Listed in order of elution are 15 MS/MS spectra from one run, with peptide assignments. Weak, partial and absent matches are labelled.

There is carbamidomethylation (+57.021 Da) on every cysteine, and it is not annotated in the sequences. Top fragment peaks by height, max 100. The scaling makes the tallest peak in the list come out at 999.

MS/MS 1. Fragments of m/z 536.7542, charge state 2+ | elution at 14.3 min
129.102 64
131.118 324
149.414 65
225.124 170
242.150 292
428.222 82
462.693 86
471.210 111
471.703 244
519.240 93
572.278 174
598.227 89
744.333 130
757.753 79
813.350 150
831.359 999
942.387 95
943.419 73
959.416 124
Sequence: IQSGDGSHGSK
Estimated confidence: 0.99
Chemical formula: C42H69N15O18
Theoretical neutral mass: 1071.4945 Da
Intensity explained: 77%
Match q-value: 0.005
Cleavage: one end was not made by the enzyme
Residues the ladder does not order: G4-D5, G6-S7, H8-K11
What each peak is: y4 (428.222); y6 +GS (572.278); y8 +GD (744.333); y9 +S (831.359); y10 +Q (959.416); b2 +IQ (242.150); y1-H2O (129.102); y9-H2O (813.350); y10-NH3 (942.387); y10-H2O^2 (471.210); y10-NH3^2 (471.703); b2-NH3 (225.124)

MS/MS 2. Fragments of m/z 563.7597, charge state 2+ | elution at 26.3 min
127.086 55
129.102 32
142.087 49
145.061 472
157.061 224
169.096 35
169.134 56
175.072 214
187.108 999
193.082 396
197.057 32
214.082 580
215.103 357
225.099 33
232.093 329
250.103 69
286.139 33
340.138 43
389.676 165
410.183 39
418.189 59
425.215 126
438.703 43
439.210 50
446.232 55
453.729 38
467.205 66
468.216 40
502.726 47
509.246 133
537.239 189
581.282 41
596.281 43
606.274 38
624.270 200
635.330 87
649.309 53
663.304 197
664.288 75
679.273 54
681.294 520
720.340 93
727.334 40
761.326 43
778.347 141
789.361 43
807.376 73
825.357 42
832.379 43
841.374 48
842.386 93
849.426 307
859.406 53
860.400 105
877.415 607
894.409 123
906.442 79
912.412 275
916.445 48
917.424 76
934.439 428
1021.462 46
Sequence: DVANHSGPVGSS
Estimated confidence: 0.99
Chemical formula: C45H71N15O19
Theoretical neutral mass: 1125.5051 Da
Intensity explained: 67%
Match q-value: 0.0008
Cleavage: one end was not made by the enzyme
Residues the ladder does not order: D1-V2
What each peak is: y2 +SS (193.082); y3 +G (250.103); y8 (727.334); y9 +N (841.374); y10 +A (912.412); b2 +DV (215.103); b3 +A (286.139); b5 +NH (537.239); b6 +S (624.270); b7 +G (681.294); b8 +P (778.347); b8^2 (389.676); b9 +V (877.415); b9^2 (439.210); b10 +G (934.439); b11 +S (1021.462); y2-H2O (175.072); y3-H2O (232.093); y10-H2O (894.409); b8-NH3 (761.326); b9-H2O (859.406); b11-NH3^2 (502.726); a2 (187.108); a5 (509.246); a6 (596.281); a10 (906.442); int(SG) (145.061); int(HS) (225.099)

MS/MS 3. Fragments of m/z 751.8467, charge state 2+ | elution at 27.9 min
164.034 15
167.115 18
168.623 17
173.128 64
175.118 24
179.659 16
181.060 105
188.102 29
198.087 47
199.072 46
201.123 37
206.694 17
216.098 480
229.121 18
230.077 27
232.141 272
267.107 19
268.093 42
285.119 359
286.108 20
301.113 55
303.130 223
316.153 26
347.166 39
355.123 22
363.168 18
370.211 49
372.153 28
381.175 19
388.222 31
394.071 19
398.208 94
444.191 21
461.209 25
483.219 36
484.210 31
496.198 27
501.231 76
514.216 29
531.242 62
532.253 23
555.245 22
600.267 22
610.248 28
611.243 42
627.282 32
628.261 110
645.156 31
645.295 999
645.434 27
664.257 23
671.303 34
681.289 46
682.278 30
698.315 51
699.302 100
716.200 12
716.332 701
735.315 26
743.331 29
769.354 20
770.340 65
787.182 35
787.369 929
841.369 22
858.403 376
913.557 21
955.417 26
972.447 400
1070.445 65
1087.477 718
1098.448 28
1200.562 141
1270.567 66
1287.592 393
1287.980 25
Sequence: SQSIDNAAAP[Oxidation]ANDGR
Estimated confidence: 0.75
Next best: none of these (0.25)
What each peak is: y1 +R (175.118); y2 +G (232.141); y3 +D (347.166); y4 +N (461.209); y5 +A (532.253); y10 (972.447); y11 +D (1087.477); y12 +I (1200.562); y13 +S (1287.592); b2 +SQ (216.098); b3 +S (303.130); b5 +ID (531.242); b6 +N (645.295); b7 +A (716.332); b8 +A (787.369); b9 +A (858.403); y4-NH3 (444.191); y10-NH3 (955.417); y11-NH3 (1070.445); y13-NH3 (1270.567); b2-H2O (198.087); b2-NH3 (199.072); b3-H2O (285.119); b3-NH3 (286.108); b4-H2O (398.208); b5-NH3 (514.216); b6-H2O (627.282); b6-NH3 (628.261); b7-H2O (698.315); b7-NH3 (699.302); b8-H2O (769.354); b8-NH3 (770.340); b9-NH3 (841.369); a2 (188.102); parent-NH3^2 (743.331); int(SI-CO) (173.128); int(SI) (201.123); int(DN) (230.077); int(DNA) (301.113); int(SID) (316.153); int(DNAA) (372.153)

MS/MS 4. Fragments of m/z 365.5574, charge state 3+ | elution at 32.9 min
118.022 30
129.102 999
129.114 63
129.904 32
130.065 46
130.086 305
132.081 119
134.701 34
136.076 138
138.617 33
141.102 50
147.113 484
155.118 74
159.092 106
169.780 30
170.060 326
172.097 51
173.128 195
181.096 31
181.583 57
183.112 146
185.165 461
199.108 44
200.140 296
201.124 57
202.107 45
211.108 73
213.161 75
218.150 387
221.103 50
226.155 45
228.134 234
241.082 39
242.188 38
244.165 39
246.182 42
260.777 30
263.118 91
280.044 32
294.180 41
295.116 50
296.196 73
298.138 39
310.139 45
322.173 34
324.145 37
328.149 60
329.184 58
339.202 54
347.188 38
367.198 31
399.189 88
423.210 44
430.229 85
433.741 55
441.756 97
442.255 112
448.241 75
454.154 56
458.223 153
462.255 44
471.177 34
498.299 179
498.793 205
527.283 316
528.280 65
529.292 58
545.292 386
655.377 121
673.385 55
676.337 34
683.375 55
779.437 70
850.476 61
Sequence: unidentified

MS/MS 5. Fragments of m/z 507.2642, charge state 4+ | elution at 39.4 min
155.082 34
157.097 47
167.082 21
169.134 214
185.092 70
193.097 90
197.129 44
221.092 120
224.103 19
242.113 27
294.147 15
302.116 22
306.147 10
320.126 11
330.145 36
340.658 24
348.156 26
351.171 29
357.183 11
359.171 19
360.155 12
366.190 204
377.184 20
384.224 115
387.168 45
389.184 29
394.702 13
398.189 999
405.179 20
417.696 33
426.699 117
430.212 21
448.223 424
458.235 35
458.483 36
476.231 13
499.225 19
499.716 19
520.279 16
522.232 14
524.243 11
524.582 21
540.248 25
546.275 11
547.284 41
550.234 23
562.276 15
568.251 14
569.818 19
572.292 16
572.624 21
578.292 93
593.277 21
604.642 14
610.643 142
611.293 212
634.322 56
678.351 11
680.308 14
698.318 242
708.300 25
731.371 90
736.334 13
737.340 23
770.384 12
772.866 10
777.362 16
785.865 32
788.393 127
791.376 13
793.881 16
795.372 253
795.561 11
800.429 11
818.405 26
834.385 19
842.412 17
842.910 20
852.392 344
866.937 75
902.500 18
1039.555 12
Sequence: PVPPGSHSEVHEEREVIK
Estimated confidence: 0.70
Next best: none of these (0.30)
What each peak is: y7 (902.500); y8 +H (1039.555); y8^2 (520.279); y9^2 +V (569.818); y14^2 (818.405); y15^2 +P (866.937); y15^3 (578.292); y16^3 +P (610.643); y16^4 (458.235); b2 +PV (197.129); b15^2 (834.385); a2 (169.134); y16^4+i (458.483)

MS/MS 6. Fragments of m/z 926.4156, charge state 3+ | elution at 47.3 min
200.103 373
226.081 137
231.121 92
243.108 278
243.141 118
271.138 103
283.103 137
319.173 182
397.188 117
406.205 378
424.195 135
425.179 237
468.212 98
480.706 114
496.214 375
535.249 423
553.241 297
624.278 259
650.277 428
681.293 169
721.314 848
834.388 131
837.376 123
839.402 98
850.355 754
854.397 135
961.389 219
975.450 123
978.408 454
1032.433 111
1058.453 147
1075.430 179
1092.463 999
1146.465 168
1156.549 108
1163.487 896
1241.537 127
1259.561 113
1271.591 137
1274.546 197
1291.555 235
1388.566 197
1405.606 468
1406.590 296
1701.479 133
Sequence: GAAAGNAGAGGVGSSSSLNQANQEADESGSR
Estimated confidence: 0.99
Chemical formula: C106H173N39O49
Theoretical neutral mass: 2776.2244 Da
Intensity explained: 83%
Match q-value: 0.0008
Cleavage: one end was not made by the enzyme
Residues the ladder does not order: G1-A3, G5-V12, G13-S17, G29-R31
What each peak is: y3 +GSR (319.173); y4 +S (406.205); y5 +E (535.249); y6 +D (650.277); y7 +A (721.314); y8 +E (850.355); y9 +Q (978.408); y10 +N (1092.463); y11 +A (1163.487); y12 +Q (1291.555); y13 +N (1405.606); b3 +GAA (200.103); b4 +A (271.138); b12 (854.397); b17 (1259.561); y9-NH3 (961.389); y9-H2O^2 (480.706); y10-NH3 (1075.430); y11-NH3 (1146.465); y12-NH3 (1274.546); y13-NH3 (1388.566); b6-H2O (424.195); b6-NH3 (425.179); b7-NH3 (496.214); b8-NH3 (553.241); b9-NH3 (624.278); b10-NH3 (681.293); b12-NH3 (837.376); b17-H2O (1241.537); int(NQ) (243.108)

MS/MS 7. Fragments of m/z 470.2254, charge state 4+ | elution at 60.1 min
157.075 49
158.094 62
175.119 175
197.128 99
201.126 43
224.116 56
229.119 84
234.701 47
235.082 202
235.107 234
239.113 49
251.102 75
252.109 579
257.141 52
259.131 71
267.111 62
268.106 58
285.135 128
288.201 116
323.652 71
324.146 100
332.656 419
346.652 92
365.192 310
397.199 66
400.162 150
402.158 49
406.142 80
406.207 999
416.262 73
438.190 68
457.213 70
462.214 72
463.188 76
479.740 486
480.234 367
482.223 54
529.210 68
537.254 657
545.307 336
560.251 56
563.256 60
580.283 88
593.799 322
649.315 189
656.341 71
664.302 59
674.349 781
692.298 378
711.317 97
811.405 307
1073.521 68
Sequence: NHLDTE[Dehydrated]IDFHEEQIR
Estimated confidence: 0.55
Next best: NHLD[Dehydrated]TEIDFHEEQIR (0.20); NHLDT[Dehydrated]EIDFHEEQIR (0.15)
What each peak is for the leading candidate: y1 +R (175.119); y2 +I (288.201); y3 +Q (416.262); y4 +E (545.307); y5 +E (674.349); y6 +H (811.405); y6^2 (406.207); y7^2 +F (479.740); y8 +D (1073.521); y8^2 (537.254); y9^2 +I (593.799); y10^2 +E[Dehydrated] (649.315); b2 +NH (252.109); b3 +L (365.192); b6 +DTE[Dehydrated] (692.298); b6^2 (346.652); y1-NH3 (158.094); y5-H2O (656.341); y6-H2O^2 (397.199); b2-NH3 (235.082); b4-H2O (462.214); b4-NH3 (463.188); b5-H2O (563.256); a2 (224.116); a6 (664.302); int(LD) (229.119); int(HE-CO) (239.113); int(FH-CO) (257.141); int(HE) (267.111); int(FH) (285.135); int(DFH) (400.162)

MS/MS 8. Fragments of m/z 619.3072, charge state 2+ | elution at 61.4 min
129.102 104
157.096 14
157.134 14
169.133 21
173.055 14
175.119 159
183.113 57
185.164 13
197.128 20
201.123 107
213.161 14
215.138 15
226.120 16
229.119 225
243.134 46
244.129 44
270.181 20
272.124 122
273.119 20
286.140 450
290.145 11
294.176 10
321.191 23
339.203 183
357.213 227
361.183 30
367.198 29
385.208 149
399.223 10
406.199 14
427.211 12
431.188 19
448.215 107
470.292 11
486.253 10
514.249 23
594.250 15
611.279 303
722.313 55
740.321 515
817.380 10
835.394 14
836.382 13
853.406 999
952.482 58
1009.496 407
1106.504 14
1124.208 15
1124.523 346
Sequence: IN[Deamidated]GVIEYSADR
Estimated confidence: 0.99
Chemical formula: C53H84N14O20
Theoretical neutral mass: 1236.5986 Da
Intensity explained: 91%
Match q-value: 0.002
Residues the ladder does not order: none
What each peak is: y1 +R (175.119); y2 +D (290.145); y3 +A (361.183); y4 +S (448.215); y5 +Y (611.279); y6 +E (740.321); y7 +I (853.406); y7^2 (427.211); y8 +V (952.482); y9 +G (1009.496); y10 +N[Deamidated] (1124.523); b2 +IN[Deamidated] (229.119); b3 +G (286.140); b4 +V (385.208); y2-NH3 (273.119); y4-NH3 (431.188); y5-NH3 (594.250); y6-H2O (722.313); y7-H2O (835.394); y7-NH3 (836.382); y10-H2O (1106.504); b4-H2O (367.198); a2 (201.123); a4 (357.213); int(GV-CO) (129.102); int(GV) (157.096); int(N[Deamidated]G) (173.055); int(VI-CO) (185.164); int(VI) (213.161); int(IE-CO) (215.138); int(IE) (243.134); int(GVI) (270.181); int(N[Deamidated]GV) (272.124); int(GVIE) (399.223); int(IEY) (406.199)

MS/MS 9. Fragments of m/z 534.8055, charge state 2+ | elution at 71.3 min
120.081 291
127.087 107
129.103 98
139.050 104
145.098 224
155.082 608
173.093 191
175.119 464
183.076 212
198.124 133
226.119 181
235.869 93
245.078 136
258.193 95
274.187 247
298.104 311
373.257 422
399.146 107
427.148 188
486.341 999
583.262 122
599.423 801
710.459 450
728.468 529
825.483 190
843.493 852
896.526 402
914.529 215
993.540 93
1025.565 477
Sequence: ATAD[Dehydrated]ELLVVR
Estimated confidence: 0.40
Next best: ATADE[Dehydrated]LLVVR (0.20); AT[Dehydrated]ADELLVVR (0.20); none of these (0.20)
What each peak is for the leading candidate: y1 +R (175.119); y2 +V (274.187); y3 +V (373.257); y4 +L (486.341); y5 +L (599.423); y6 +E (728.468); y7 +D[Dehydrated] (825.483); y8 +A (896.526); b2 +AT (173.093); y6-H2O (710.459); b2-H2O (155.082); b3-H2O (226.119); a2 (145.098); int(AD[Dehydrated]E) (298.104)

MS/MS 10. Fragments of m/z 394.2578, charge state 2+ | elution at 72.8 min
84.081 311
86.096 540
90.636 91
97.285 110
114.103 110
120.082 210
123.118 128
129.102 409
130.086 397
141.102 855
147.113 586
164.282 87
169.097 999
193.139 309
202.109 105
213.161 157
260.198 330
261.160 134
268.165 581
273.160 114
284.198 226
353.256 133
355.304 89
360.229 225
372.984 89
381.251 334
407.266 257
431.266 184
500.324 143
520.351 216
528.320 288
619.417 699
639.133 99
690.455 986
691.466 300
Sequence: PAVLFLK
Estimated confidence: 0.99
Chemical formula: C40H66N8O8
Theoretical neutral mass: 786.5004 Da
Intensity explained: 85%
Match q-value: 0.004
Residues the ladder does not order: none
What each peak is: y1 +K (147.113); y2 +L (260.198); y3 +F (407.266); y4 +L (520.351); y5 +V (619.417); y6 +A (690.455); b2 +PA (169.097); b3 +V (268.165); b4 +L (381.251); b5 +F (528.320); y1-H2O (129.102); y1-NH3 (130.086); a2 (141.102); a4 (353.256); a5 (500.324); int(VL) (213.161); int(LF) (261.160); int(AVL) (284.198); int(VLF) (360.229); int(AVLF) (431.266); imm(K-NH3) (84.081); imm(L/I) (86.096); imm(F) (120.082)

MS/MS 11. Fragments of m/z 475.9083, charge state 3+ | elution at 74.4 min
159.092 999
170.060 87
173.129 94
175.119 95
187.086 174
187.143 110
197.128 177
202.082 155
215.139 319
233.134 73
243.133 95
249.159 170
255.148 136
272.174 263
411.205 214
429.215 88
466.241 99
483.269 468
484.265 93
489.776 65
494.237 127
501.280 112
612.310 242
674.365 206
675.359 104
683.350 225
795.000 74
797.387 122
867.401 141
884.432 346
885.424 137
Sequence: ELWLSNAEQT[Dehydrated]PR
Estimated confidence: 0.75
Next best: ELWLSNAE[Dehydrated]QTPR (0.10)
What each peak is for the leading candidate: y1 +R (175.119); y2 +P (272.174); y4 +QT[Dehydrated] (483.269); y5 +E (612.310); y6 +A (683.350); y7 +N (797.387); y8 +S (884.432); b2 +EL (243.133); b3 +W (429.215); y2-NH3 (255.148); y4-NH3 (466.241); y4-H2O^2 (233.134); y8-NH3 (867.401); b3-H2O (411.205); a2 (215.139); int(SN) (202.082); imm(W) (159.092)

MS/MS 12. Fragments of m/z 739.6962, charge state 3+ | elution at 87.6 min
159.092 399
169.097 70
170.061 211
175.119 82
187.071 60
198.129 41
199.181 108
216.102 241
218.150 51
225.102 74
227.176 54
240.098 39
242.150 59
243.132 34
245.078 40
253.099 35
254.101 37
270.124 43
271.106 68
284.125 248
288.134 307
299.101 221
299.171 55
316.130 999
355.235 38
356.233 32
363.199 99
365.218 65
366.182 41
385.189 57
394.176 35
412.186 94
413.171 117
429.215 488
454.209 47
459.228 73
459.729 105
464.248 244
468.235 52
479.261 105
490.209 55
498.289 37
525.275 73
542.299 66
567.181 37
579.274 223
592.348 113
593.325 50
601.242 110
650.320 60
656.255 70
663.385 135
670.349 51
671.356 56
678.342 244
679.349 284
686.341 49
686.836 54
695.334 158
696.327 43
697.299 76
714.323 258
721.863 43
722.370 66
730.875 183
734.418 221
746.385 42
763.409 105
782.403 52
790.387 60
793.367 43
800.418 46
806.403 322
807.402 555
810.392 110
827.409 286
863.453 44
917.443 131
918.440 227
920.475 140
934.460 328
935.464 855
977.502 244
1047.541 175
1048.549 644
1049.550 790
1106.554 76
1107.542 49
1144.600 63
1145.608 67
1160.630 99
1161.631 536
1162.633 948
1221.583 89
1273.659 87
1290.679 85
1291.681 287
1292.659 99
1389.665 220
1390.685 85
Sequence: M[Oxidation]GPNGQILPADEGGEAALNFAK selected as M+1
Estimated confidence: 0.70
Next best: MGP[Oxidation]NGQILPADEGGEAALNFAK selected as M+1 (0.30)
What each peak is for the leading candidate: y2 +AK (218.150); y3 +F (365.218); y4 +N (479.261); y5 +L (592.348); y6 +A (663.385); y7 +A (734.418); y8 +E (863.453); y9 +G (920.475); y10 +G (977.502); y11 +E (1106.554); y12 +D (1221.583); y14 +PA (1389.665); y14^2 (695.334); b6 (601.242); b7 +I (714.323); b8 +L (827.409); y14-H2O^2 (686.341); y14-NH3^2 (686.836); b7-H2O (696.327); b7-NH3 (697.299); b8-CH4SO (763.409); b8-NH3 (810.392)

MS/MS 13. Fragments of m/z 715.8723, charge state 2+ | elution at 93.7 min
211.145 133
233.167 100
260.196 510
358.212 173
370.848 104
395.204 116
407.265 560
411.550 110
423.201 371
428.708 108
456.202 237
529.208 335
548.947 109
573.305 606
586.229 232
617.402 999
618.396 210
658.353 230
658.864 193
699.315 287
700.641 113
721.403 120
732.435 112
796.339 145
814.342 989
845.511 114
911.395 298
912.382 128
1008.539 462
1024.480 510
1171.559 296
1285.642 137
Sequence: no reliable match

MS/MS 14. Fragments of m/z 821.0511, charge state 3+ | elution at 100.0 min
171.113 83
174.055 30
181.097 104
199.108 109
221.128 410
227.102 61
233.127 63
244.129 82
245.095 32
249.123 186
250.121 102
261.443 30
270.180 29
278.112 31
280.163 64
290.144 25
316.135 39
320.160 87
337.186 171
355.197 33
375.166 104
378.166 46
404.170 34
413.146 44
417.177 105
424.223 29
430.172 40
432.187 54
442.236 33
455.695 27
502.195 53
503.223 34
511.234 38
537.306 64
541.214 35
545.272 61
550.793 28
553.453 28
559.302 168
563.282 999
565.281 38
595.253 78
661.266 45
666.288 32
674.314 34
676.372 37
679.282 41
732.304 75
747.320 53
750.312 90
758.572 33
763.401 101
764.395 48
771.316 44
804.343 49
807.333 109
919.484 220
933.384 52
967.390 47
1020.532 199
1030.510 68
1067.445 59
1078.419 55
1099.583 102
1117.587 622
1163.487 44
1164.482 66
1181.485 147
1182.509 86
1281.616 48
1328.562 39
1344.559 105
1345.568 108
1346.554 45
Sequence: TFEGPM[Oxidation]AGPYNYPTVGSIPEW[Trp->Kynurenin]K
Estimated confidence: 0.85
Next best: none of these (0.15)
Chemical formula: C113H161N25O35S
Theoretical neutral mass: 2460.1308 Da
Intensity explained: 76%
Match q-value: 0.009
Residues the ladder does not order: T1-F2, G4-M6, P9-Y10, V15-G16, P19-E20, W21-K22
What each peak is: y2 +W[Trp->Kynurenin]K (337.186); y4 +PE (563.282); y5 +I (676.372); y6 +S (763.401); y8 +VG (919.484); y9 +T (1020.532); y10 +P (1117.587); y10^2 (559.302); b2 +TF (249.123); b3 +E (378.166); b6 +GPM[Oxidation] (679.282); b7 +A (750.312); b8 +G (807.333); b10 +PY (1067.445); b11 +N (1181.485); b12 +Y (1344.559); y2-NH3 (320.160); y4-H2O (545.272); y10-H2O (1099.583); y10-NH3^2 (550.793); b4-H2O (417.177); b6-H2O (661.266); b7-H2O (732.304); b11-H2O (1163.487); b11-NH3 (1164.482); a2 (221.128); int(PT-CO) (171.113); int(PT-H2O) (181.097); int(PT) (199.108); int(PE) (227.102); int(VGS) (244.129); int(PM[Oxidation]) (245.095); int(YN) (278.112); int(PM[Oxidation]A) (316.135); int(PTVG) (355.197); int(PYN) (375.166); int(GPYN) (432.187); b12+i (1345.568)

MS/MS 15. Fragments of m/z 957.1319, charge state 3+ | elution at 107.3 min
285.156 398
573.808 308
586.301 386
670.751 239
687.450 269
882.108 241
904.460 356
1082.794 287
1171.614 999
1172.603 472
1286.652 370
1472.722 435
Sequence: GNIYSINEGYTALWDPAVTQYVHEK selected as M+1
Estimated confidence: 0.55
Next best: GNIYSIN[Deamidated]EGYTALWDPAVTQYVHEK (0.05); none of these (0.40)
What each peak is for the leading candidate: y7 (904.460); y10 +PAV (1171.614); y10^2 (586.301); y11 +D (1286.652); y12 +W (1472.722); b3 +GNI (285.156)

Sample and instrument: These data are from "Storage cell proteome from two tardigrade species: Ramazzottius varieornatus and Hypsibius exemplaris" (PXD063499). The study covers Ramazzottius varieornatus and Hypsibius exemplaris. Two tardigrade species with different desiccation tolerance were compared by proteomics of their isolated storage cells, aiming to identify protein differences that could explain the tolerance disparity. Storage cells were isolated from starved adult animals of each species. Digestion: trypsin. Data were collected with HCD fragmentation on Orbitrap Exploris 480.